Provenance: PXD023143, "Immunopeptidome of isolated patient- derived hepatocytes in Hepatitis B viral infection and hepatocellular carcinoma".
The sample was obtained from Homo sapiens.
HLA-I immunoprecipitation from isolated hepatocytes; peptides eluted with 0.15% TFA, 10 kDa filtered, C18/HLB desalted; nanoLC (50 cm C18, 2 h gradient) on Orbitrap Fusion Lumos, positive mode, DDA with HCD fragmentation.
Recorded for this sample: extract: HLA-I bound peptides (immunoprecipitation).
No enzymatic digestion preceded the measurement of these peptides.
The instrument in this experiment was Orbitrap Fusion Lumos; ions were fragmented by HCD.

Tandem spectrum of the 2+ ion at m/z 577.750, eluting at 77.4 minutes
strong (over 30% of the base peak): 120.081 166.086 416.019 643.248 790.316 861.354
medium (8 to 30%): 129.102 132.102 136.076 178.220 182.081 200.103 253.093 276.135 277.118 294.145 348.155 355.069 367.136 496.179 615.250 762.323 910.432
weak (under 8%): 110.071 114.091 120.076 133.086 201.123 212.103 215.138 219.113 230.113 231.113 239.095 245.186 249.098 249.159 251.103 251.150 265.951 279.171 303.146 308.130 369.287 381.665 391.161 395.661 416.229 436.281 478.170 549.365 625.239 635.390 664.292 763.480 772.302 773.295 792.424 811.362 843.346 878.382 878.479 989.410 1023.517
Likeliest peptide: DHNEFFAQF (99%)
Modified residues: none
Intensity explained: 55%
Backbone bonds with an ion: 7 of 8
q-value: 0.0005
Protein match: Lysine-specific histone demethylase 2 (KDM1B, Q8NB78)
Location: 560-568
Species: Homo sapiens
Explained peaks: H immonium 110.07, F immonium 120.08, y1 166.09, internal AQ 200.10, internal FA 219.11, b2 253.09, y2-H2O 276.14, y2-NH3 277.12, y2 294.15, y3-NH3 348.16, b3 367.14, internal NEF 391.16, b6^2 395.66, b4-H2O 478.17, b4 496.18, a5 615.25, b5-H2O 625.24, b5 643.25, a6 762.32, b6-H2O 772.30, b6-NH3 773.30, b6 790.32, b7-H2O 843.35, b7 861.35, b8 989.41